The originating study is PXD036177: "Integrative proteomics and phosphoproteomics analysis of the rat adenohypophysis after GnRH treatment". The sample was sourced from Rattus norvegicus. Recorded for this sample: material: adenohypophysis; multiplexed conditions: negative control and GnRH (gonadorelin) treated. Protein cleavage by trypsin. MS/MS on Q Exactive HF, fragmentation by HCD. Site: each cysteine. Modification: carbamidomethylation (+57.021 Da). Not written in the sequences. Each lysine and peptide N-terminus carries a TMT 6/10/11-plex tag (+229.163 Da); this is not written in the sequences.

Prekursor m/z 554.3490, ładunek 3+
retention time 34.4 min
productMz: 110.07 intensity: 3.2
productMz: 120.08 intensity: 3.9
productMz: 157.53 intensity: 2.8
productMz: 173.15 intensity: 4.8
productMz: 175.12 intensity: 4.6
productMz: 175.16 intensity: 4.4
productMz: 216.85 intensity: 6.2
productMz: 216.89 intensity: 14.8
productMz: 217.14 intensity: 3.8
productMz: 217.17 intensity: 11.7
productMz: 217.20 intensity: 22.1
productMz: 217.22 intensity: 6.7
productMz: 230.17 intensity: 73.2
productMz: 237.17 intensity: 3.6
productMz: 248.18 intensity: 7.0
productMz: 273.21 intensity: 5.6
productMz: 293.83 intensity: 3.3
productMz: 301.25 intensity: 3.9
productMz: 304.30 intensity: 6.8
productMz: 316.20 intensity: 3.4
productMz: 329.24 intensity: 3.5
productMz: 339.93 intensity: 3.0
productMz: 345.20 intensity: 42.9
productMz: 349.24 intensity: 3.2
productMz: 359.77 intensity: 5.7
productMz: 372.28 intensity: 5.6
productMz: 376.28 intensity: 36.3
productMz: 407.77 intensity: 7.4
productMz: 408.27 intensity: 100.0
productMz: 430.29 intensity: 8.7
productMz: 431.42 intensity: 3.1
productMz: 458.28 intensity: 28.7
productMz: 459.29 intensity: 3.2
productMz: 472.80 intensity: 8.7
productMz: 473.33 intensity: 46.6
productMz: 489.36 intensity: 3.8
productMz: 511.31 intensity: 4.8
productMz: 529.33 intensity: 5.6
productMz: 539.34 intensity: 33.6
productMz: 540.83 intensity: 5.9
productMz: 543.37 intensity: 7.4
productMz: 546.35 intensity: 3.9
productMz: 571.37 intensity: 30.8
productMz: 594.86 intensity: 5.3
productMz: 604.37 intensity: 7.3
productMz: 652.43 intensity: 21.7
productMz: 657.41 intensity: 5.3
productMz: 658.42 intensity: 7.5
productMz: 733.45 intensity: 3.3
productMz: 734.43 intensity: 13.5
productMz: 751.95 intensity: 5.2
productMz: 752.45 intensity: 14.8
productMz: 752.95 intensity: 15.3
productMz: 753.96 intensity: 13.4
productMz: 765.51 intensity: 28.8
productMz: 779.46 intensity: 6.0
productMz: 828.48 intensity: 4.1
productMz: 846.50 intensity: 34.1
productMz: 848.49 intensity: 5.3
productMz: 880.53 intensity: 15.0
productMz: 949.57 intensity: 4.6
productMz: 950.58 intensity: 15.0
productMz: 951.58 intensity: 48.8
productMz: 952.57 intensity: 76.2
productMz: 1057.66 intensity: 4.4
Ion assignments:
* 376.28 = y1 +K
* 473.33 = y2 +P
* 237.17 = y2^2
* 604.37 = y3 +M
* 846.50 = y5 +EL
* 408.27 = b3^2 +KIN[+0.9840]
* 472.80 = b4^2 +E
* 1057.66 = b5 +L
* 529.33 = b5^2
* 594.86 = b6^2 +M
* 828.48 = y5-H2O
* 230.17 = cleaved tag
Call: KIN[+0.9840]ELMPK
Confidence in the match: 95%
Formula: C67[13C]12H136N13[15N]3O19S
Precursor mass error: +3.0 ppm
Intensity explained: 35%
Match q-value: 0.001
Source protein: Mesencephalic astrocyte-derived neurotrophic factor (Manf, P0C5H9)
Location: 160-167
Protein's organism: Rattus norvegicus
Neutral mass: 1660.025 Da